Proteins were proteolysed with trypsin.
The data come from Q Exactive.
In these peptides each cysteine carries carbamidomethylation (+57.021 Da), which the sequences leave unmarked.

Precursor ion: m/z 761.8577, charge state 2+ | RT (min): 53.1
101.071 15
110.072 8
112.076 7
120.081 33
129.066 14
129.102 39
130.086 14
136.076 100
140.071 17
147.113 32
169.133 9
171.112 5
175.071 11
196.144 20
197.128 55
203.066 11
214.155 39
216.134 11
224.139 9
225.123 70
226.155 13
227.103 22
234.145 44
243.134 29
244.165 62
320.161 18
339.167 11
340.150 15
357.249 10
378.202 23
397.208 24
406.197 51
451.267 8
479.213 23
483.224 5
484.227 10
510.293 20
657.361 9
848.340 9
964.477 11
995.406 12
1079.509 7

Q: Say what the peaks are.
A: y1 +K (147.11), y2 +S (234.15), y3 +Y (397.21), y4 +L (510.29), y5 +F (657.36), y8 +GSY (964.48), y9 +D (1079.51), y1-H2O (129.10), y1-NH3 (130.09), y2-H2O (216.13), b2-H2O (224.14), b2-NH3 (225.12), b3-H2O (339.17), b3-NH3 (340.15), b8-H2O (848.34), b9-H2O (995.41), a1 (101.07), a2 (214.16), internal DS-CO (175.07), internal DS (203.07), Imm-F (120.08), Imm-Y (136.08)

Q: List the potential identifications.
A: QLDSDGSYFLYSK [very strong, 99%]

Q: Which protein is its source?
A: Ig-like domain-containing protein (H9GZT5), residues 374 to 386; the same sequence is also encoded elsewhere (other genes: 2).